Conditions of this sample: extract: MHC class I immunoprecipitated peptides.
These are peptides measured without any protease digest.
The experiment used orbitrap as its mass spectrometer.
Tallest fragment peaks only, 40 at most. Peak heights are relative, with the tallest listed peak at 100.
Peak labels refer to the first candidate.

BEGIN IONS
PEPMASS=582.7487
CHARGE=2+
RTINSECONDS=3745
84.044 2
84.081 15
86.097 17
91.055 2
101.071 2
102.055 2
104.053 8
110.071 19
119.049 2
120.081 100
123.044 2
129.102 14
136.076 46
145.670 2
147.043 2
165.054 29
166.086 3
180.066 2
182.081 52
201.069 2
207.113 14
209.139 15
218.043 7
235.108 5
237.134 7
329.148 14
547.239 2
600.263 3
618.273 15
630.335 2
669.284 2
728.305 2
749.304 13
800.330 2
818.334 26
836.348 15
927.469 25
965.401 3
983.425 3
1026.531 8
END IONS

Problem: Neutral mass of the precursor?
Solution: 1163.483 Da, from (m/z − 1.00728) × 2.

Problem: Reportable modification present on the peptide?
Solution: Negative.

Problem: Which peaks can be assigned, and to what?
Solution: imm(F) (120.081) | y1 (182.081) | imm(Y) (136.076) | b8-H2O (818.334) | b6 (618.273) | imm(K-NH3) (84.081) | b8 (836.348) | int SF-CO (207.113) | y2 (329.148) | b7 (749.304) | imm(M) (104.053) | int SF (235.108) | b9 (983.425) | b9-H2O (965.401) | b6-H2O (600.263) | imm(E-H2O) (84.044) | b5 (547.239) | imm(E) (102.055)

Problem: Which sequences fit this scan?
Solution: KSDESAMSFY
Confidence: 99%

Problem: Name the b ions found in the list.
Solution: b5, b6, b7, b8 and b9.

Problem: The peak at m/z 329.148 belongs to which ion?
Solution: That's y2 at m/z 329.148, in other words the last 2 residues (FY), charge 1+.

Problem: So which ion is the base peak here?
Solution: m/z 120.081 corresponds to imm(F), i.e. the immonium ion of phenylalanine.

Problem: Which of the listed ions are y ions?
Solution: y1 and y2.